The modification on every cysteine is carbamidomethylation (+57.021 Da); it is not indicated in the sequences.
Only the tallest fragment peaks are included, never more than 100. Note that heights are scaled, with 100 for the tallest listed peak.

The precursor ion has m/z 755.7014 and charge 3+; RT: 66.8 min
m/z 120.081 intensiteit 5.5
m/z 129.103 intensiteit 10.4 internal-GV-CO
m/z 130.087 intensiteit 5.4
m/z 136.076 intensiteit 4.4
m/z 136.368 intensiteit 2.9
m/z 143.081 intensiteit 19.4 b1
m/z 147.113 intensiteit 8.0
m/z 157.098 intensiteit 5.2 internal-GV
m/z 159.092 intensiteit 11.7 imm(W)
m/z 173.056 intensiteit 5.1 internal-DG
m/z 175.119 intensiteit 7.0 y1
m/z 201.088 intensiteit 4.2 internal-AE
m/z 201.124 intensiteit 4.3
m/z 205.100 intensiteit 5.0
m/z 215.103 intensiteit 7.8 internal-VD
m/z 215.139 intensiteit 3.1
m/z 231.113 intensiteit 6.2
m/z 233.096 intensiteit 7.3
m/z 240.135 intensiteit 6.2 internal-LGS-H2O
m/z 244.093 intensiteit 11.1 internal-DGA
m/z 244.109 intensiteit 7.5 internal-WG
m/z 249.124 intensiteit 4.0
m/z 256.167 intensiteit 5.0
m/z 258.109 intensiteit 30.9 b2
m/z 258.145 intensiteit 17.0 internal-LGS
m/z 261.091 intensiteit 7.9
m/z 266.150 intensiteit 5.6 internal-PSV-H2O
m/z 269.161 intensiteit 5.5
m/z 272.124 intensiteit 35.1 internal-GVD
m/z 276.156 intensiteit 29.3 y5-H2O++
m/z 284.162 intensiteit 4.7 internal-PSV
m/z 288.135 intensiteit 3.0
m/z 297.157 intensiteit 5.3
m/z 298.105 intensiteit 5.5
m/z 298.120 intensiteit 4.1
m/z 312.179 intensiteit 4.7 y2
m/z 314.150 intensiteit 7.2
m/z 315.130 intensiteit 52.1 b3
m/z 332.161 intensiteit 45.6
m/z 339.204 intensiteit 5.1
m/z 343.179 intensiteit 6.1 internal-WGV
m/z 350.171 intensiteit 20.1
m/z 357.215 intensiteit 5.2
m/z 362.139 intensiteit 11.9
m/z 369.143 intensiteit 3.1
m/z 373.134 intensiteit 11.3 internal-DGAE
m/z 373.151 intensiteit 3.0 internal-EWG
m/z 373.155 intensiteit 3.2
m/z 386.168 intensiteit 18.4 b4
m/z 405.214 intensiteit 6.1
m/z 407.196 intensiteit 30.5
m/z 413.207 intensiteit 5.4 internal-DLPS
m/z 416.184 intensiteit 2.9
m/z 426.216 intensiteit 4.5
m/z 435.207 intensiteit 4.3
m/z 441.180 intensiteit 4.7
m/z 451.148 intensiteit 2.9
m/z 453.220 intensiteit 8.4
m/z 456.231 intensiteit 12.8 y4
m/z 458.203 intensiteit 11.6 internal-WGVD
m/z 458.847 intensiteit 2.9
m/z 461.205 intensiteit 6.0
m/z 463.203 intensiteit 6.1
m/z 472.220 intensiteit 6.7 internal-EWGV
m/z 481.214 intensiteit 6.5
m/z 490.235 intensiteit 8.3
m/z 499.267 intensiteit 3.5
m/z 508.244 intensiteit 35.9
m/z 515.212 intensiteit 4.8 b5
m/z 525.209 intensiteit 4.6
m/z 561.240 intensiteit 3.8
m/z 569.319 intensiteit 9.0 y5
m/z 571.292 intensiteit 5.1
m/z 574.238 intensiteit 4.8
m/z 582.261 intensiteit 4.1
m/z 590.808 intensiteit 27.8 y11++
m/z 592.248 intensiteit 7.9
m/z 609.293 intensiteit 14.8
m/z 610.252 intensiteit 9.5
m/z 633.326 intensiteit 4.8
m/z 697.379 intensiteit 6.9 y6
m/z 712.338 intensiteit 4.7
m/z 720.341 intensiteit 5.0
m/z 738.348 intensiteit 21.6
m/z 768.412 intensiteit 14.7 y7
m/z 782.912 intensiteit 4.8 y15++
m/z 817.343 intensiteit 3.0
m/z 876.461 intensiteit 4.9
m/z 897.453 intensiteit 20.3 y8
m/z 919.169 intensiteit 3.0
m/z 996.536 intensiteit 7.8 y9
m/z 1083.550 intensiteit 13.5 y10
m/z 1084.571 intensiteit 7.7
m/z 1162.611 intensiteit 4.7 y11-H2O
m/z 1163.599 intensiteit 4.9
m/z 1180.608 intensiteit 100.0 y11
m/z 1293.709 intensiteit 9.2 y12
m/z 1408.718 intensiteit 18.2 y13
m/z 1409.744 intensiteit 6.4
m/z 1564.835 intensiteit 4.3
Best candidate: (carb)-VDGAEWGVDLPSVEAQLGSHR
Confidence: confident
Modified residues: carbamylation on the N-terminus | Calculated monoisotopic mass: 2264.0822 Da | Precursor neutral mass: 2264.082 Da | Order not fixed by the main ion series: G7-V8, G18-S19

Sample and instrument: The sample was taken from Homo sapiens. Conditions of this sample: clinical group: histologically normal; time: adult; material: monocytes; extract: basic reversed-phase peptide fractionation; method: basic reversed-phase fractionation, LTQ Orbitrap Elite; fraction: 12. Proteolytic enzyme: trypsin. Frag. method: HCD.